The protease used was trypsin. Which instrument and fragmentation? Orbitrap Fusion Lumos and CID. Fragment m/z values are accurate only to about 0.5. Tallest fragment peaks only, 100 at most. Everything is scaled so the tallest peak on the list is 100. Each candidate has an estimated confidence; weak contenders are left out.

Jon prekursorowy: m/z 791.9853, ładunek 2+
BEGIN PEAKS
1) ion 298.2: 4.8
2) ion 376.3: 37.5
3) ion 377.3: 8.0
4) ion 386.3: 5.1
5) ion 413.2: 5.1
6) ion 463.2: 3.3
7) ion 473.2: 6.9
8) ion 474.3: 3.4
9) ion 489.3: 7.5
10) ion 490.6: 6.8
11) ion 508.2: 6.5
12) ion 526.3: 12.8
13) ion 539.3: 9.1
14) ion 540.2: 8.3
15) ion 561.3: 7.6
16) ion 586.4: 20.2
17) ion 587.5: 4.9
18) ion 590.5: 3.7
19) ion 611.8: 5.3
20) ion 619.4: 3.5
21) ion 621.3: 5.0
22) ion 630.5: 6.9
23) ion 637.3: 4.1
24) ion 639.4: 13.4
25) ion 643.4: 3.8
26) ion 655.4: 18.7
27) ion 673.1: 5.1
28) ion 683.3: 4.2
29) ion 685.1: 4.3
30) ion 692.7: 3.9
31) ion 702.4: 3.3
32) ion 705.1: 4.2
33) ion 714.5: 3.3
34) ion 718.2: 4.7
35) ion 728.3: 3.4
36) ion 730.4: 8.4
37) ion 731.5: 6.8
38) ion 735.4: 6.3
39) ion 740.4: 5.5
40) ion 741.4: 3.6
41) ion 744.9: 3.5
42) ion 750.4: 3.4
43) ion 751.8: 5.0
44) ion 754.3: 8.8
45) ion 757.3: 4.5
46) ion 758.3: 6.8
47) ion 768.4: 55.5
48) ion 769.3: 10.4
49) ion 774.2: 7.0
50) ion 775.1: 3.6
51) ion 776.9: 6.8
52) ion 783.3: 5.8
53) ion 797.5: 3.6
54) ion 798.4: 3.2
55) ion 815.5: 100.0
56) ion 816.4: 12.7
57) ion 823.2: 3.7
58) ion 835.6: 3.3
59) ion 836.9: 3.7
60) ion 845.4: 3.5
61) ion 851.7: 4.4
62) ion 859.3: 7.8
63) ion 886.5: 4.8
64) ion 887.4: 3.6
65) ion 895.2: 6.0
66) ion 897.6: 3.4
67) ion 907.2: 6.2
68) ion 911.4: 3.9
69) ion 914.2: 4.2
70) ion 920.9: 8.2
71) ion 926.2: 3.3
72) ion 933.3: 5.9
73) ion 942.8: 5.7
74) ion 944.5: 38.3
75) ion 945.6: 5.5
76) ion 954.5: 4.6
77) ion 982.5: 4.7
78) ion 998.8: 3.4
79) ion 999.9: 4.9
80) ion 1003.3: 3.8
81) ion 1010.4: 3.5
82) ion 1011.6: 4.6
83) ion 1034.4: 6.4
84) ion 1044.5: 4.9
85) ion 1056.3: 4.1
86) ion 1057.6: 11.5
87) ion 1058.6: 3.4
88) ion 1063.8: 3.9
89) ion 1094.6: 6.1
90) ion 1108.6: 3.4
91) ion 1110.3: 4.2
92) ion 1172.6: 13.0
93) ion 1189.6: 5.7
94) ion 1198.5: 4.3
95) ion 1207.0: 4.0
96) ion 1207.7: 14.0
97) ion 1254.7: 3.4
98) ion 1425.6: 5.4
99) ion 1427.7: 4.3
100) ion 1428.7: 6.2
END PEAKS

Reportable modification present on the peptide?
Yes, record a TMT 6/10/11-plex tag on K12.

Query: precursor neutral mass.
Evaluating 2 × (m/z − 1.00728) gives 1581.956 Da.

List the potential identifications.
IAILDIEPQTLK(tmt) (secure, 99%)

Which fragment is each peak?
376.3 y1 +K(tmt) | 489.3 y2 +L | 590.5 y3 +T | 815.5 y5 +PQ | 944.5 y6 +E | 1057.6 y7 +I | 1172.6 y8 +D | 298.2 b3 +IAI | 526.3 b5 +LD | 639.4 b6 +I | 768.4 b7 +E | 1094.6 b10 +PQT | 1207.7 b11 +L | 797.5 y5-H2O | 508.2 b5-H2O | 621.3 b6-H2O | 750.4 b7-H2O | 1189.6 b11-H2O | 740.4 a7 | 377.3 y1 isotope | 769.3 b7 isotope | 816.4 y5 isotope | 945.6 y6 isotope | 1058.6 y7 isotope

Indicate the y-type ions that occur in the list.
y1, y2, y3, y5, y6, y7 and y8.

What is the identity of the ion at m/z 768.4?
m/z 768.4: b7, the first 7 residues (IAILDIE), charge 1+.